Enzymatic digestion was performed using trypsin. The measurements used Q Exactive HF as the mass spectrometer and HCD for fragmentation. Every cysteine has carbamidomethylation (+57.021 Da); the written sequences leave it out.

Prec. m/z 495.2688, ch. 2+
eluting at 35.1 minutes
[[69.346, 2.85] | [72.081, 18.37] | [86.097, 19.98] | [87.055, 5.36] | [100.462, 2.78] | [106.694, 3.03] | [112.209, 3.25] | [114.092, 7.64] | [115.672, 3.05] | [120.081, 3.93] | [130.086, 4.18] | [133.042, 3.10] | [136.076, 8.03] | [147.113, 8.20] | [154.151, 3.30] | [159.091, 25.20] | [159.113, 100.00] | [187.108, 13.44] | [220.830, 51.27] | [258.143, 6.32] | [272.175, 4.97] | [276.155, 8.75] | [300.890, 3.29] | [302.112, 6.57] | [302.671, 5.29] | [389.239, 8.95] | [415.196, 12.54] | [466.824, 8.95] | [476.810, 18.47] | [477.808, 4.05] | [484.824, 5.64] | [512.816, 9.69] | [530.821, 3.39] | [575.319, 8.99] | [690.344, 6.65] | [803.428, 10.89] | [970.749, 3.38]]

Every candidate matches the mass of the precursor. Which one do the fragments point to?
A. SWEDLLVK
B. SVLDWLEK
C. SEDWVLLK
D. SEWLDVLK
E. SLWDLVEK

SVLDWLEK, option B. Count the b and y ions that match: 1 for A, 7 for B, 1 for C, 1 for D and 2 for E.

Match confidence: very strong
Annotated peaks:
147.11  y1+
276.16  y2+
389.24  y3+
575.32  y4+
690.34  y5+
803.43  y6+
187.11  b2+
130.09  y1-NH3+
258.14  y2-H2O+
159.11  a2+
302.11  int. DW
415.20  int. LDW
72.08  V immonium
86.10  L/I immonium
159.09  W immonium